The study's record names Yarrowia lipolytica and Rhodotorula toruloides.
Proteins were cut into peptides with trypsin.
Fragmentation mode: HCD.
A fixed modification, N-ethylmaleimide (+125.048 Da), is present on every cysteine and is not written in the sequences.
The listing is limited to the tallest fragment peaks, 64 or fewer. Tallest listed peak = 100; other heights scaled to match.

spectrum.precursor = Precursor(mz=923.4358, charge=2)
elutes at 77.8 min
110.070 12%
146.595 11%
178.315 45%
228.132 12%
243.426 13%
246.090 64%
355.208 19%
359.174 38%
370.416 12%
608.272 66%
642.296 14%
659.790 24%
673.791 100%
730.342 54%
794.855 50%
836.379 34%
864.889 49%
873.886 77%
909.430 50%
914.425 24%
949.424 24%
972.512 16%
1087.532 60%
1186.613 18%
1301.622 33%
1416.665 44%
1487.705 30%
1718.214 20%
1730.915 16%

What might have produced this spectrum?
MNLADDVDLEEFVHAK
Match confidence: 0.99

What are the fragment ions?
ion	m/z
y3	355.208
y8	972.512
y9	1087.532
y10	1186.613
y11	1301.622
y12	1416.665
y13	1487.705
b2	246.090
b3	359.174
precursor-H2O^2+	914.425
imm(H)	110.070